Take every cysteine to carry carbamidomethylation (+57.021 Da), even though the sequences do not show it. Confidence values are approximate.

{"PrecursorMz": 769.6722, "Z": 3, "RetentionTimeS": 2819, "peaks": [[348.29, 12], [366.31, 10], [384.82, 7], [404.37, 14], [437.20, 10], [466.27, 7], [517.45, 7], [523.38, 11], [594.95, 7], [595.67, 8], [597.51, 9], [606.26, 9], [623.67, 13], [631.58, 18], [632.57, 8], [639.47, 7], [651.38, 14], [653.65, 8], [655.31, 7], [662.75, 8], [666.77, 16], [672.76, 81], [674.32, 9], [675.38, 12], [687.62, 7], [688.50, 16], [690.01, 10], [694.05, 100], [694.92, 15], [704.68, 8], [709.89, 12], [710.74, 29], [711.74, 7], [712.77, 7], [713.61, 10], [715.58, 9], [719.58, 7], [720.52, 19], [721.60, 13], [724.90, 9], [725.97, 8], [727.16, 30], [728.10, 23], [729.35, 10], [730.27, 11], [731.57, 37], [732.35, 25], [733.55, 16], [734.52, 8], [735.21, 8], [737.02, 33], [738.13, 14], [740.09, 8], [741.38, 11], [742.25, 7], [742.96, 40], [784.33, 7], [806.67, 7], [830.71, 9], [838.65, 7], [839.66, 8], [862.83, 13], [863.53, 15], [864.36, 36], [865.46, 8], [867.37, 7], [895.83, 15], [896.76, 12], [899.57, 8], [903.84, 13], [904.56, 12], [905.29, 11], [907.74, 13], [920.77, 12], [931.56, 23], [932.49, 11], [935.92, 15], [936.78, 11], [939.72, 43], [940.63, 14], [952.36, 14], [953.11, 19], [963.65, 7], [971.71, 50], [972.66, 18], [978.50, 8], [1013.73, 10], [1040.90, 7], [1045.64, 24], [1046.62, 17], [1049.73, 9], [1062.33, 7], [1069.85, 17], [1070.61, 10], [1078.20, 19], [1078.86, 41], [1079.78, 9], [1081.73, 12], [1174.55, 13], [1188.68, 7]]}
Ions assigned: 404.37 -> y3 +WAK; 517.45 -> y4 +I; 631.58 -> y5 +N; 384.82 -> y6++ +H; 1174.55 -> y9 +ENY; 623.67 -> y10++ +A; 862.83 -> y14++; 971.71 -> y16++ +AM[Oxidation]; 694.05 -> y17+++ +H; 731.57 -> y18+++ +L; 366.31 -> b3 +DLH; 437.20 -> b4 +A; 655.31 -> b6 +M[Oxidation]A; 784.33 -> b7 +E; 348.29 -> b3-H2O; 931.56 -> y7 or b8; 1045.64 -> y8 or b17++; 632.57 -> y5 13C
Best match: DLHAM[Oxidation]AEM[Oxidation]MAENYHNIWAK
Estimated confidence: weak, 55%
Next best: DLHAM[Oxidation]AEMM[Oxidation]AENYHNIWAK [weak, 40%]

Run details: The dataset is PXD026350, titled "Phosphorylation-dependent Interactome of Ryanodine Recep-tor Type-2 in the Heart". The material is from Mus musculus. Sample conditions: material: heart ventricle lysate; treatment: anti-RyR2 antibody. Cleavage enzyme: trypsin. Acquired on LTQ Orbitrap Discovery with CID. Fragment tolerance: 0.5 m/z.